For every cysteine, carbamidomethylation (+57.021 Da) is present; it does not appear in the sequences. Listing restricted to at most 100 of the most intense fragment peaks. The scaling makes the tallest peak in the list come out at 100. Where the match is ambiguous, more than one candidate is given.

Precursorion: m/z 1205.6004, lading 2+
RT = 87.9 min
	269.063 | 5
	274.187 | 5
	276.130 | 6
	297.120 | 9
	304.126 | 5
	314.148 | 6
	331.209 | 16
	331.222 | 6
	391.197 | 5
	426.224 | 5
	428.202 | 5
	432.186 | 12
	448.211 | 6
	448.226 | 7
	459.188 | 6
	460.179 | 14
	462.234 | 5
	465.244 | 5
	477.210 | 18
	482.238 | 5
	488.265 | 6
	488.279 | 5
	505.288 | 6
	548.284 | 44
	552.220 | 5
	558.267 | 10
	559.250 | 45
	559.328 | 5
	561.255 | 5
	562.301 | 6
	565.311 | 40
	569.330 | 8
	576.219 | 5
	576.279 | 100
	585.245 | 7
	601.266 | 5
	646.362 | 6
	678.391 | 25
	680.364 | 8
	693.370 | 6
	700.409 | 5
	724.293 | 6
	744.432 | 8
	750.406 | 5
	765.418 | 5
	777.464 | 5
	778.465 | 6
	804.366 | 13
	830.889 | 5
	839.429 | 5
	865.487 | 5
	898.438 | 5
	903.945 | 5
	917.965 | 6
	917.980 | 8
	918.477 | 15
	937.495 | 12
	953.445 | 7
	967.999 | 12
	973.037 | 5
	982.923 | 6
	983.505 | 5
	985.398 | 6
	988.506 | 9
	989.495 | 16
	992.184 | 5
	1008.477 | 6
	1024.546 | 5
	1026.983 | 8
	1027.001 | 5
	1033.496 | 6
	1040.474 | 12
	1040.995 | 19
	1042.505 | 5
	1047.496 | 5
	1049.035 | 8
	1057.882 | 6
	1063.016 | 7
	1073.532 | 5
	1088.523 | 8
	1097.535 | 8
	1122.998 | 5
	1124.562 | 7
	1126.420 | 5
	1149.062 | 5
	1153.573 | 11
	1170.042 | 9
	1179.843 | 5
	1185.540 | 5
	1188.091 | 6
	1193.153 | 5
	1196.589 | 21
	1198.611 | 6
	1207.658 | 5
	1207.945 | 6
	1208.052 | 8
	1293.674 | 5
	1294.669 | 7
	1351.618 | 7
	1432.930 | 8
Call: QGQYVPMAIEEQVCVIYAGVR
Assignment confidence: 99%
Mods: only the fixed ones; Calculated mass: 2409.1821 Da; Precursor mass error: +1.7 ppm; Share of listed intensity explained: 45%; Cleavages seen: 12 of 20; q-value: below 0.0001; Order taken from the database: Q1-Q3, P6-M7, A8-I9, E11-V13, Y17-A18, V20-R21
Peak annotations: 274.187 -> y2, 331.209 -> y3, 565.311 -> y5, 678.391 -> y6, 777.464 -> y7, 937.495 -> y8, 1293.674 -> y11, 917.965 -> y16++, 1049.035 -> y18++, 314.148 -> b3, 477.210 -> b4, 576.279 -> b5, 804.366 -> b7, 988.506 -> b9, 548.284 -> y5-NH3, 297.120 -> b3-NH3, 460.179 -> b4-NH3, 558.267 -> b5-H2O, 559.250 -> b5-NH3, 1196.589 -> p-H2O++, 391.197 -> int(QYV), 1294.669 -> y11 iso1

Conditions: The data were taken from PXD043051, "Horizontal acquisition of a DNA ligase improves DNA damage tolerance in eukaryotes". The analysed material came from Adineta vaga. Recorded for this sample: material: whole animal soluble protein extract. Protease: trypsin. The mass spectrometer used for acquisition was timsTOF Pro.